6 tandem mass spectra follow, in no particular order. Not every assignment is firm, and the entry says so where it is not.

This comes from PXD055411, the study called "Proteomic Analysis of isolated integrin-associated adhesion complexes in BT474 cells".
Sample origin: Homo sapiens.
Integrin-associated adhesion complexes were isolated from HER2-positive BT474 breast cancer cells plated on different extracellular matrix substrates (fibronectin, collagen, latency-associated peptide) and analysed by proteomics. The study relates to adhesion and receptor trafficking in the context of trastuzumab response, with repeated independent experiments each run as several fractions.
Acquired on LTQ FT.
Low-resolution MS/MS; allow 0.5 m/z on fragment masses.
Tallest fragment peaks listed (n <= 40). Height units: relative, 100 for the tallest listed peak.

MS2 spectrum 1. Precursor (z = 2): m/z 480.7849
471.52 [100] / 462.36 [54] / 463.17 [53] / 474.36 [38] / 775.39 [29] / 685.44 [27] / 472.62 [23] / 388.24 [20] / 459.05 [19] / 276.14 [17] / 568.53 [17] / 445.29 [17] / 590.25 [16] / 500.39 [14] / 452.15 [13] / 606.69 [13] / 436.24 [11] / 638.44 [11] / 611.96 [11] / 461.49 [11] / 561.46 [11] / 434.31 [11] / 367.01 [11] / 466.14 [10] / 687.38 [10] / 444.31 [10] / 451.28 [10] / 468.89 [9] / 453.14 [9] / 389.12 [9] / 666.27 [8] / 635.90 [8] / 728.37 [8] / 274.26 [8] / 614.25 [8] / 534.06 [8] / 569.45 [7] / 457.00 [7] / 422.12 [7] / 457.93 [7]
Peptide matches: no reliable match

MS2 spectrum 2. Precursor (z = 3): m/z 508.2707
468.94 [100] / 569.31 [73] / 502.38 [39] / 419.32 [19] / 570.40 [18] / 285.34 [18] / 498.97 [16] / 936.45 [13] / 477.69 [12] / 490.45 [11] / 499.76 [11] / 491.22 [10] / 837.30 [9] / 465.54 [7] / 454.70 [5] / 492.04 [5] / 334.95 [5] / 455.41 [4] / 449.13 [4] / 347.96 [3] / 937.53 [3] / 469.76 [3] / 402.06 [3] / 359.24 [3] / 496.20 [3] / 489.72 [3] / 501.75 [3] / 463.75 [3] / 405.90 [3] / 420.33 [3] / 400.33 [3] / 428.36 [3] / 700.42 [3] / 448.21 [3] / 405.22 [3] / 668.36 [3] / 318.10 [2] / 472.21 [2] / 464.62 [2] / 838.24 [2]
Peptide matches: not identified

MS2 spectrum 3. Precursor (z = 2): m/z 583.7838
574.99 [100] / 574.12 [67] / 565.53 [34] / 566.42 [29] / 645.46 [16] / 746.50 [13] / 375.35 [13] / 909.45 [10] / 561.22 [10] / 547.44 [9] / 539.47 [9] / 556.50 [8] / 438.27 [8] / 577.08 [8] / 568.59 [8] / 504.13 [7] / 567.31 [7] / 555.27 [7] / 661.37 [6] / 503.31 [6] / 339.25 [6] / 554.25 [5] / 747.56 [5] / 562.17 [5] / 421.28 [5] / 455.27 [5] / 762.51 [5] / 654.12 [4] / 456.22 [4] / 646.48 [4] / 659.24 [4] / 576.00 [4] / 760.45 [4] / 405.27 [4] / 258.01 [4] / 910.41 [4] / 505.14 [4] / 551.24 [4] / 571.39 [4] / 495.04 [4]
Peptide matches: no reliable match

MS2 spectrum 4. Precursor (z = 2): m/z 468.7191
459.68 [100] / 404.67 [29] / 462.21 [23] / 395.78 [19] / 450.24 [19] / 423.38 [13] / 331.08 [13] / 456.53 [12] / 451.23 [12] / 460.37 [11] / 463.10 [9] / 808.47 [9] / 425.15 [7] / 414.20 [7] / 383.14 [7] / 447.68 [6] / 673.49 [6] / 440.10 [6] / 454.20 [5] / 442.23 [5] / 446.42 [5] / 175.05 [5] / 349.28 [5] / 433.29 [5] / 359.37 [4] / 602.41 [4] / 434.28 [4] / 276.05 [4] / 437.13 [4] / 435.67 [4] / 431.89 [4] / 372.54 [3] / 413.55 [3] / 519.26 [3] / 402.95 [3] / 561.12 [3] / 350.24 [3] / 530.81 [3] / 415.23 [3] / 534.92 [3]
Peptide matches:
  QC(cam)STERR | 95%
Mods: carbamidomethylation on C2; Formula: C34H61N15O14S; From protein: E3 ubiquitin-protein ligase HERC2 (HERC2, O95714); Location: 3645-3651
Marked peaks:
459.68 parent-H2O++
404.67 y6++
395.78 y6-H2O++
331.08 y2+
808.47 y6+
442.23 y3-H2O+
175.05 y1+

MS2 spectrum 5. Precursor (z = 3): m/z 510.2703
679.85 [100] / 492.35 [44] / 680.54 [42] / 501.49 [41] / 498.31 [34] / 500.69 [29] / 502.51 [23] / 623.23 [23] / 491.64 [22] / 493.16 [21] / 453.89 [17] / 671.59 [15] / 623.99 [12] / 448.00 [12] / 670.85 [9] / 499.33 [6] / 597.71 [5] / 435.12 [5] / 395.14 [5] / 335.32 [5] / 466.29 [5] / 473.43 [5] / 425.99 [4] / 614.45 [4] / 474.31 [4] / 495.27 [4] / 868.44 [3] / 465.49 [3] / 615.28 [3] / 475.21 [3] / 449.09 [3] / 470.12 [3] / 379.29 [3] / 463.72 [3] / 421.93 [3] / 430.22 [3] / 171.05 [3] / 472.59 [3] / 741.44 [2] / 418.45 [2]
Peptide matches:
  GIINTLQKYYC(cam)R | 99%
Mods: carbamidomethylation on C11; Formula: C68H109N19O19S; From protein: Beta-defensin 103 (DEFB103A, P81534); Location: 23-34
Marked peaks:
679.85 y10++
498.31 y3+
623.23 y9++
491.64 y11+++
453.89 y10+++
448.00 y10-H2O+++ or y10-NH3+++
670.85 y10-H2O++
435.12 b8++
335.32 y2+
868.44 b8+
171.05 b2+

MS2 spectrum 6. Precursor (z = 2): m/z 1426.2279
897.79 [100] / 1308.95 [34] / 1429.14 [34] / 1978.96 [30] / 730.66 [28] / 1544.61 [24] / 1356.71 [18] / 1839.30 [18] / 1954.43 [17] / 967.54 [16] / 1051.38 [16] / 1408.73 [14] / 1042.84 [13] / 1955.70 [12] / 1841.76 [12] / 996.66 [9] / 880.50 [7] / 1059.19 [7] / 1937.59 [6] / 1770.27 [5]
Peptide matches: no peptide assigned